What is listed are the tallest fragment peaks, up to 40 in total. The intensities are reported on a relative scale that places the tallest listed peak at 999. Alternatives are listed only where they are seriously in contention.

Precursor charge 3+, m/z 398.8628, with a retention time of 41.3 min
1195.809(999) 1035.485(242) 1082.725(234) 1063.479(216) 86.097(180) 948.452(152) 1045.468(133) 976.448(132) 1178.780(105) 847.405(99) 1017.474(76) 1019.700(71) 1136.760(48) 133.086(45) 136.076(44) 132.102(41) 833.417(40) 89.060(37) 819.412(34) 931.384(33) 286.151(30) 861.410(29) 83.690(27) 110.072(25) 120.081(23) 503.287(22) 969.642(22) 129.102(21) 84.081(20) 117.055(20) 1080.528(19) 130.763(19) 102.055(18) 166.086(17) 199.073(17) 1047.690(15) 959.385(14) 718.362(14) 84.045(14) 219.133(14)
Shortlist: {"REFREEESL": "99%"}
Modifications: none; Molecular formula: C50H79N15O19; Calculated mass: 1193.5677 Da; Mass error: -0.9 ppm; Backbone bonds with an ion: 5 of 8; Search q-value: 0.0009; Source protein: DNA-dependent protein kinase catalytic subunit (PRKDC, P78527); Protein positions: 1087-1095; Species: Homo sapiens; Order taken from the database: R1-E2, F3-E5
Assignments: 1035.49 is a8; 1063.48 is b8; 86.10 is L/I immonium; 948.45 is a7; 1045.47 is b8-18; 976.45 is b7; 847.41 is b6; 132.10 is y1; 819.41 is a6; 286.15 is b2; 120.08 is F immonium; 102.06 is E immonium; 718.36 is b5; 84.05 is E-18 immonium; 219.13 is y2

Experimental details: The specimen is from Homo sapiens. Sample conditions: material: lung tumor tissue; clinical group: non-small cell lung carcinoma; extract: MHC class I immunoprecipitation (W6/32), eluted peptides. The spectra come from peptides that were not subjected to protease digestion. For these measurements the instrument was orbitrap.